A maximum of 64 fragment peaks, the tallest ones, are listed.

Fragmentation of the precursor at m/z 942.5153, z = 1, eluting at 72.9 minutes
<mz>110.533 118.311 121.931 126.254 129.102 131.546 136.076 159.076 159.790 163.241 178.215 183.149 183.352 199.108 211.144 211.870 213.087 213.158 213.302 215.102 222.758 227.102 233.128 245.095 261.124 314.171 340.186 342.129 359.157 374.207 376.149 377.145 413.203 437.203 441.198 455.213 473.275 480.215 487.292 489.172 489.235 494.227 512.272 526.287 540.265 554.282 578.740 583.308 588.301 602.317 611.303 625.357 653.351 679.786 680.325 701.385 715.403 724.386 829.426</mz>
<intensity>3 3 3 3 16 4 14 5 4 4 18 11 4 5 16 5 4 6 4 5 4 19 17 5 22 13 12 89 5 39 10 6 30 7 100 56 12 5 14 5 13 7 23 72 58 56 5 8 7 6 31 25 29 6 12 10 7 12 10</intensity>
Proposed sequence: IPEDVVASL
Estimated confidence: secure, 99%
Calculated monoisotopic mass: 941.5070 Da
Error: +1.1 ppm
Share of listed intensity explained: 59%
Backbone bonds with an ion: 7 of 8
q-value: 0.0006
Protein match: Nesprin-1 (SYNE1, Q8NF91)
Taxon: Homo sapiens
Observed mass: 941.508 Da
Stretches of unproven order: S8-L9
Fragment annotation: 441.198 (int(PEDV)), 342.129 (int(PED)), 526.287 (a(5)), 540.265 (int(PEDVV)), 455.213 (b(4)), 554.282 (b(5)), 611.303 (int(PEDVVA)), 653.351 (b(6)), 625.357 (a(6)), 211.144 (b(2)), 314.171 (int(DVV)), 724.386 (b(7)), 340.186 (b(3)), 183.149 (a(2)), 829.426 (y(8)), 437.203 (b(4)-H2O)

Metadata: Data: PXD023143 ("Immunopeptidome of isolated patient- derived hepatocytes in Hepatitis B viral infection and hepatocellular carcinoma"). Derived from Homo sapiens. The peptides were analyzed without enzymatic digestion. MS instrument: Orbitrap Fusion Lumos | fragmentation: HCD.